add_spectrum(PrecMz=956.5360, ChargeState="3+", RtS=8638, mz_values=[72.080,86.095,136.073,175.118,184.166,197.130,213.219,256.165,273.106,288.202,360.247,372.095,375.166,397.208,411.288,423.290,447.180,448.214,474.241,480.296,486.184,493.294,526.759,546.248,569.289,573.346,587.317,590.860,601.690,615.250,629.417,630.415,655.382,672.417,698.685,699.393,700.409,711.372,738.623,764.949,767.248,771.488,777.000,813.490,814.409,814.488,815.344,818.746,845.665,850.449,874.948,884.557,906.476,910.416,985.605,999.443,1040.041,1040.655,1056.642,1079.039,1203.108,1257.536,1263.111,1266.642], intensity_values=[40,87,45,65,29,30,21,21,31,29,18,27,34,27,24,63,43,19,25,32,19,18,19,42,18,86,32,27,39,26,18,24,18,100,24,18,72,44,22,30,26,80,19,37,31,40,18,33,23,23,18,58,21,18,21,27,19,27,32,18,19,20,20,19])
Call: GGYPVLIIAEDIEQEALATLVVNK[Carbamyl]LR
Estimated probability: 90%
Mods: carbamylation on K24 | Molecular formula: C129H215N33O40 | Calculated monoisotopic mass: 2866.5804 Da | Source protein: RuBisCO large subunit-binding protein subunit beta (L484_002945, W9QWD3) | Protein positions: 300-325
Labelled peaks: 72.080 is Imm-V | 86.095 is Imm-L/I | 136.073 is Imm-Y | 175.118 is y1 | 197.130 is int(PV) | 256.165 is int(ALA) | 288.202 is y2 | 375.166 is b4 | 474.241 is b5 | 573.346 is y4 | 587.317 is b6 | 655.382 is y5-NH3 | 672.417 is y5 | 700.409 is b7 | 771.488 is y6 | 813.490 is b8 | 884.557 is y7 | 985.605 is y8 | 1056.642 is y9

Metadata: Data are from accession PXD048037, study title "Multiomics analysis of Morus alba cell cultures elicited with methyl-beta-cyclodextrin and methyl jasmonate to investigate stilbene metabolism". The material is from Morus alba. Recorded for this sample: material: suspension culture cells; extract: total protein, phenol extraction, tryptic digest. Proteins were digested with trypsin. Acquired on 6550 iFunnel Q-TOF LC/MS with CID.